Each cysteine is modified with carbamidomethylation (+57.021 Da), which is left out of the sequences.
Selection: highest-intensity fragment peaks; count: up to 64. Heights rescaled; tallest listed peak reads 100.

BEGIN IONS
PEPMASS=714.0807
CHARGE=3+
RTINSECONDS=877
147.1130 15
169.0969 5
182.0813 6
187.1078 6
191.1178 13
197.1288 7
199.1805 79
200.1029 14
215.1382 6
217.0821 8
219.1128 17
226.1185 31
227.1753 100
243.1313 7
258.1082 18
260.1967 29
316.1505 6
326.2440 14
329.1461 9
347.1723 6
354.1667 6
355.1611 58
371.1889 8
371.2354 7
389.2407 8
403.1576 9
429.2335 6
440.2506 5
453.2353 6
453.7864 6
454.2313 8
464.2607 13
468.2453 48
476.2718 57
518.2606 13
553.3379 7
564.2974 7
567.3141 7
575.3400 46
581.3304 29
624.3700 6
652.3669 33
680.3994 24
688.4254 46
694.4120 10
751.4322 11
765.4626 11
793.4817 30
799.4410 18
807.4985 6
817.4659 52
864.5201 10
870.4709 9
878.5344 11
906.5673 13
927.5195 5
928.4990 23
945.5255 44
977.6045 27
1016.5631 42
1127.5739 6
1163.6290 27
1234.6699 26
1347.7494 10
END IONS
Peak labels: y1 = 147.1130, internal VS-H2O = 169.0969, internal VS = 187.1078, internal AF-CO = 191.1178, internal VP = 197.1288, a2 = 199.1805, internal AQ = 200.1029, internal SE = 217.0821, internal AF = 219.1128, internal PQ = 226.1185, b2 = 227.1753, internal QE = 258.1082, y2 = 260.1967, internal VSE = 316.1505, b3 = 326.2440, internal AQE = 329.1461, internal FAQ = 347.1723, internal PQE = 355.1611, y3 = 389.2407, internal EIVS = 429.2335, internal VPQE = 454.2313, y8-H2O++ = 464.2607, internal PQEL = 468.2453, y4 = 476.2718, y5 = 575.3400, internal PQELL = 581.3304, internal PQELLA = 652.3669, b6 = 680.3994, y6 = 688.4254, b7 = 793.4817, y7 = 817.4659, b8 = 906.5673, y8-H2O = 927.5195, y8-NH3 = 928.4990, y8 = 945.5255, b9 = 977.6045, y9 = 1016.5631, y10 = 1163.6290, y11 = 1234.6699, y12 = 1347.7494
Call: LIVPQELLAFAQEIVSELK (prob. 99%)
Modifications: none
Precursor error: +0.5 ppm
Intensity explained: 84%
Cleavages seen: 15 of 18
Stretches of unproven order: P4-E6

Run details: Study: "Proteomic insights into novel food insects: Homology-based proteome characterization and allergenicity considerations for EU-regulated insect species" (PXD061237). Experimental condition: material: dried whole insect powder. Digestion enzyme: trypsin. Spectra from Q Exactive HF.